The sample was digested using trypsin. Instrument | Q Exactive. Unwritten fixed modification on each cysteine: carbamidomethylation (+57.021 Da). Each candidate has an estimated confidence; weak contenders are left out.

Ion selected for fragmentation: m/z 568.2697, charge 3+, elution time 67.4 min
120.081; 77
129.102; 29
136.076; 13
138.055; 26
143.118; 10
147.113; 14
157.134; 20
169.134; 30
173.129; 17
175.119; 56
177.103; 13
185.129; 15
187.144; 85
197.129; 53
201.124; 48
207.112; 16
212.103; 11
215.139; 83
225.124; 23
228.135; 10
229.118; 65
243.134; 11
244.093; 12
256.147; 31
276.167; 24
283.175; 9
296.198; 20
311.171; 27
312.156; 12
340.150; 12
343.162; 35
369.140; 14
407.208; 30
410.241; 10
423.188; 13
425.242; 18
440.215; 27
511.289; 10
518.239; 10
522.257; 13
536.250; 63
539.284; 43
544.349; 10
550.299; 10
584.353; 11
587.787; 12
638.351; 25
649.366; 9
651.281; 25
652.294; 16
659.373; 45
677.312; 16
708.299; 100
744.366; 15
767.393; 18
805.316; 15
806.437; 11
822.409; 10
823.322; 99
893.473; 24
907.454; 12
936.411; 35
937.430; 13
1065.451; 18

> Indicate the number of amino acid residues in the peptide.
15 residues.

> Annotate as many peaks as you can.
y1 +R (175.119), y2 +T (276.167), y3 +M (407.208), y4 +E (536.250), y5 +D (651.281), y6 +G (708.299), y7 +D (823.322), y8 +L (936.411), y9 +E (1065.451), b2 +VE (229.118), b3 +N (343.162), b4 +P (440.215), b5 +V (539.284), b6 +V (638.351), b7 +E (767.393), y4-H2O (518.239), y7-H2O (805.316), b4-NH3 (423.188), b5-NH3 (522.257), a2 (201.124), a5 (511.289), internal PV-CO (169.134), internal PV (197.129), internal NP (212.103), internal EL-CO (215.139), internal EL-H2O (225.124), internal EL (243.134), internal EN (244.093), internal PVV (296.198), internal NPV (311.171), internal NPVV (410.241), internal PVVE (425.242)

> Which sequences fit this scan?
* VENPVVELDGDEMTR (prob. 99%)

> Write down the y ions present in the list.
y1, y2, y3, y4, y5, y6, y7, y8 and y9.

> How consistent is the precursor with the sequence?
Calc. m/z 568.2699, error -0.4 ppm.

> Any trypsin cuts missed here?
No missed cleavages.